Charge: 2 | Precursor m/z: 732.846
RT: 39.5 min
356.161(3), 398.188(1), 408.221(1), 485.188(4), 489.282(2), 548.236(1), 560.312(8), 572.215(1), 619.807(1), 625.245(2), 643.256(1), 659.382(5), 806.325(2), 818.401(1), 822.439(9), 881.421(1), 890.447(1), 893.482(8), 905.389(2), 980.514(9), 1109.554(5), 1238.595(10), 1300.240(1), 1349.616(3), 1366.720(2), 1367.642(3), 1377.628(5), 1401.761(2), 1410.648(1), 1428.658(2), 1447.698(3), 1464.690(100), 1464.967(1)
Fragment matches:
485.188: b4
489.282: y4
560.312: y5
572.215: b5
619.807: y11(2+)
625.245: b6-H2O
643.256: b6
659.382: y6
806.325: b7
822.439: y7
893.482: y8
905.389: b8
980.514: y9
1109.554: y10
1238.595: y11
1349.616: y12-H2O
1367.642: y12
1464.690: p
Hits:
1. PEEESAYVAGEKR	very strong
Modified residues: none
Formula: C62H97N17O24
Matched intensity: 87%
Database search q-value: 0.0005
Taxon: Homo sapiens
Termini: one end was not made by the enzyme
Residues whose order the peaks leave open: G10-R13

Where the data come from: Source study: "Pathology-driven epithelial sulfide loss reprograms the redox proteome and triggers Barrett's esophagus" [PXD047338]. organism=Homo sapiens. Sample details: material: esophageal biopsy. Digestion: trypsin. Data acquired on timsTOF Pro 2.